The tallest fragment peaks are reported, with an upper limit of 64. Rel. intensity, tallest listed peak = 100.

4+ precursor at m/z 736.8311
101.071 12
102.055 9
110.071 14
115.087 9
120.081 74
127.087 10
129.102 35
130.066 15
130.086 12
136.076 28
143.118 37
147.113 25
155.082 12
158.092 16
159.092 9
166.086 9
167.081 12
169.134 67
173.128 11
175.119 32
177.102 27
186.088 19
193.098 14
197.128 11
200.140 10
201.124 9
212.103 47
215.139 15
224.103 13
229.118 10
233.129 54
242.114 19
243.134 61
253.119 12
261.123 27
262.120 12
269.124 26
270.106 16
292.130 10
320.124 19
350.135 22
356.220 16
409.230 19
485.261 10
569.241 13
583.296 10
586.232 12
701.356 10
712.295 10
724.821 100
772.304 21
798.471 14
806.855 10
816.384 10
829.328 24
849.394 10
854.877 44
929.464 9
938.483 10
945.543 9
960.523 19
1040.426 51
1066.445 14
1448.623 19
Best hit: (cam)-SPSPC(cam)WGPNPVPYPGDLGC(cam)HESSPHR - 0.35
Fragment annotation: 175.12 = y1, 409.23 = y3, 583.30 = y5, 849.39 = y7, 1066.45 = y9, 1448.62 = y13, 724.82 = y13++, 854.88 = y15++, 242.11 = b2, 586.23 = b5, 772.30 = b6, 829.33 = b7, 1040.43 = b9, 158.09 = y1-NH3, 224.10 = b2-H2O, 269.12 = internal GPN, 270.11 = internal PGD, 102.06 = Imm-E, 110.07 = Imm-H, 136.08 = Imm-Y, 159.09 = Imm-W

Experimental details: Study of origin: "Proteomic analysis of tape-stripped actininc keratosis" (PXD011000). Organism: Homo sapiens. Recorded for this sample: material: skin stratum corneum (tape strip); clinical group: actinic keratosis lesion. Digestion was done with trypsin. Acquisition: HCD on Q Exactive.